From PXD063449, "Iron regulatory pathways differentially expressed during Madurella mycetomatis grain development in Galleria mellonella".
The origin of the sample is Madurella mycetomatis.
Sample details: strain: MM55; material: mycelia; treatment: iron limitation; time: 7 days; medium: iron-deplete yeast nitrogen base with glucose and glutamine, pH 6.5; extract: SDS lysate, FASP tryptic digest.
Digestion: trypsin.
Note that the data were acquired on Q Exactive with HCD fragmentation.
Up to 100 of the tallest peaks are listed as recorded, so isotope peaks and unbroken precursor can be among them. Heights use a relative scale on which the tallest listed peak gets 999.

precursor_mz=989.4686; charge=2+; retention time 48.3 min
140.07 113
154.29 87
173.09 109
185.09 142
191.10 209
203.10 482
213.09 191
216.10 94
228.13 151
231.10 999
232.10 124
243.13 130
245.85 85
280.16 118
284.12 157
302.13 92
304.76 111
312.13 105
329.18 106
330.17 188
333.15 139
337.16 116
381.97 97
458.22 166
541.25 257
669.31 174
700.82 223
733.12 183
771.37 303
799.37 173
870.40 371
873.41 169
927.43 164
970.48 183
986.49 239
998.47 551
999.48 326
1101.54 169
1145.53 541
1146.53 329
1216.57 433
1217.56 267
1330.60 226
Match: TEVQFGHAGAFANSQLETA (confident)
Mods: none
Precursor mass error: -0.1 ppm
Share of listed intensity explained: 72%
Backbone bonds with an ion: 11 of 18
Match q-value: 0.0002
Protein match: ATP citrate synthase (MMYC01_202379, A0A175W850)
Location: 304-322
Taxon: Madurella mycetomatis
Measured neutral mass: 1976.923 Da
Order not shown by the fragments: T1-E2, F5-H7, S14-E17, T18-A19
Peak labels: 173.09 y2-H2O | 191.10 y2 | 203.10 a2 | 213.09 b2-H2O | 216.10 int SQ | 228.13 int VQ | 231.10 b2 | 232.10 b2 iso1 | 243.13 int LE | 302.13 y3-H2O | 329.18 int SQL | 330.17 b3 | 337.16 int HAGA | 458.22 b4 | 700.82 b14-NH3++ | 799.37 b7 | 870.40 b8 | 927.43 b9 | 970.48 a10 | 998.47 b10 | 999.48 b10 iso1 | 1145.53 b11 | 1146.53 b11 iso1 | 1216.57 b12 | 1217.56 b12 iso1 | 1330.60 b13